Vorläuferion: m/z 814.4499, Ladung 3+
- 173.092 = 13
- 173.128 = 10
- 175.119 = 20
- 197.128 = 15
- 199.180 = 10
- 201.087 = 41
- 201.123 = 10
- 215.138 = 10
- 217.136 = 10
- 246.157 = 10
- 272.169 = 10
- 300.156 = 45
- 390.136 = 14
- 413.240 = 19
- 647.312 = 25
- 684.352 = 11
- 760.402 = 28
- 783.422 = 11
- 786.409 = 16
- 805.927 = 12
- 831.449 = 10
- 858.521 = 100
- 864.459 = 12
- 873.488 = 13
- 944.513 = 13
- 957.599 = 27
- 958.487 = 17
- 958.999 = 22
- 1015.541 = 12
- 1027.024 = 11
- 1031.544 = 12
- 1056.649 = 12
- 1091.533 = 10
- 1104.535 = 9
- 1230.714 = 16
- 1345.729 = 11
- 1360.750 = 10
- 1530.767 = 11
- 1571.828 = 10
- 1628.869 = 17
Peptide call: AEVLISTVGPEDC[Propionamide]VVPFLTRPK (prob. 90%)
Modified residues: propionamide on C13
Molecular formula: C110H181N27O33S
Precursor mass error: +9.9 ppm
Explained intensity: 59%
Protein match: Methionine--tRNA ligase, cytoplasmic (MARS1, P56192)
Location: 26-47
Taxon: Homo sapiens
Neutral mass: 2440.328 Da
Residues the ladder does not order: A1-E2, S6-T7, P10-E11, P16-K22
Matched peaks:
ion	m/z
a2	173.09
int IS-CO	173.13
int VP	197.13
b2	201.09
int IS	201.12
int LT	215.14
b3	300.16
b4	413.24
y13++	786.41
y14-H2O++	805.93
y7	858.52
y15++	864.46
y8	957.60
y17++	958.49
y9	1056.65
y10	1230.71
y11	1345.73
y13	1571.83
y14	1628.87

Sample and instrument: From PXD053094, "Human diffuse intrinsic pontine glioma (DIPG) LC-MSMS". Taxonomy: Homo sapiens. Conditions of this sample: material: anti-Flag immunoprecipitate from whole-cell lysate; extract: Flag affinity pull-down, SDS-PAGE gel bands. The proteins had been digested by trypsin. Note that the data were acquired on Q Exactive HF with HCD fragmentation.